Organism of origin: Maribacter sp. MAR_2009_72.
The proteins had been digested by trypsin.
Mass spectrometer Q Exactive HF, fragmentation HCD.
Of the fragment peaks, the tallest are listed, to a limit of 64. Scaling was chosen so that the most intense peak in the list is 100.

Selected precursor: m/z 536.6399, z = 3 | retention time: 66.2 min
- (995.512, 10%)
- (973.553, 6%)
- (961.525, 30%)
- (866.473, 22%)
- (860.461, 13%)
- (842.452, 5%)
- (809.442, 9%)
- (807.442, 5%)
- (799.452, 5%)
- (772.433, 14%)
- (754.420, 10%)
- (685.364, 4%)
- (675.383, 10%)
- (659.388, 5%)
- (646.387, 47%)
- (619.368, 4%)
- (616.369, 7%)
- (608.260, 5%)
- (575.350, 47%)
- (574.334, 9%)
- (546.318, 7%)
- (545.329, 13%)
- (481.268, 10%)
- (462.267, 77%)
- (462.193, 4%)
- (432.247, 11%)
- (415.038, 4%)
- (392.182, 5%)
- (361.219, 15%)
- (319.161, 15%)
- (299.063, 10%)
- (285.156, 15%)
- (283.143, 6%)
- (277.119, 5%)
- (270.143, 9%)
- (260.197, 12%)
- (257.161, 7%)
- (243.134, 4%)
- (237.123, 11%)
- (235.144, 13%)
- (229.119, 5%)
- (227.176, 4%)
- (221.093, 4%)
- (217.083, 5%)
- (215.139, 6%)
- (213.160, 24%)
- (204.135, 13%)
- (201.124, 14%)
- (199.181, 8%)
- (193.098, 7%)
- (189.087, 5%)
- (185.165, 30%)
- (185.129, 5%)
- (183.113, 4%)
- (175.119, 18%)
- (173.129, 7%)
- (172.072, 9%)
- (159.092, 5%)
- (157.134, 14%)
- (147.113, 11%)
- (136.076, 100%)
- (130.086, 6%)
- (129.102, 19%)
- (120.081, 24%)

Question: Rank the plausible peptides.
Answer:
- VLLSSLEGYAITSVR (prob. 0.99)

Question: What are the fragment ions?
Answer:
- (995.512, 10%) [y9]
- (973.553, 6%) [none]
- (961.525, 30%) [none]
- (866.473, 22%) [y8]
- (860.461, 13%) [none]
- (842.452, 5%) [none]
- (809.442, 9%) [none]
- (807.442, 5%) [none]
- (799.452, 5%) [b8]
- (772.433, 14%) [none]
- (754.420, 10%) [none]
- (685.364, 4%) [none]
- (675.383, 10%) [none]
- (659.388, 5%) [none]
- (646.387, 47%) [y6]
- (619.368, 4%) [none]
- (616.369, 7%) [none]
- (608.260, 5%) [none]
- (575.350, 47%) [y5]
- (574.334, 9%) [none]
- (546.318, 7%) [none]
- (545.329, 13%) [none]
- (481.268, 10%) [none]
- (462.267, 77%) [y4]
- (462.193, 4%) [none]
- (432.247, 11%) [none]
- (415.038, 4%) [none]
- (392.182, 5%) [none]
- (361.219, 15%) [y3]
- (319.161, 15%) [none]
- (299.063, 10%) [none]
- (285.156, 15%) [none]
- (283.143, 6%) [none]
- (277.119, 5%) [none]
- (270.143, 9%) [none]
- (260.197, 12%) [none]
- (257.161, 7%) [y2-NH3]
- (243.134, 4%) [LE internal]
- (237.123, 11%) [none]
- (235.144, 13%) [none]
- (229.119, 5%) [none]
- (227.176, 4%) [LL internal]
- (221.093, 4%) [GY internal]
- (217.083, 5%) [none]
- (215.139, 6%) [IT internal]
- (213.160, 24%) [b2]
- (204.135, 13%) [none]
- (201.124, 14%) [LS internal]
- (199.181, 8%) [LL-CO internal]
- (193.098, 7%) [GY-CO internal]
- (189.087, 5%) [TS internal]
- (185.165, 30%) [a2]
- (185.129, 5%) [AI internal]
- (183.113, 4%) [LS-H2O internal]
- (175.119, 18%) [y1]
- (173.129, 7%) [LS-CO internal]
- (172.072, 9%) [none]
- (159.092, 5%) [none]
- (157.134, 14%) [AI-CO internal]
- (147.113, 11%) [none]
- (136.076, 100%) [imm. Y]
- (130.086, 6%) [none]
- (129.102, 19%) [none]
- (120.081, 24%) [none]

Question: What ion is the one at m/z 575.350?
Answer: The ion observed at m/z 575.350 is y5. It represents the last 5 residues (ITSVR), charge 1+.

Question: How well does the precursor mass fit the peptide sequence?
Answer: The calculated value is m/z 536.6383, and the resulting error is +3.0 ppm.

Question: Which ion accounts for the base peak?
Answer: The peak at m/z 136.076 is imm. Y: the immonium ion of tyrosine.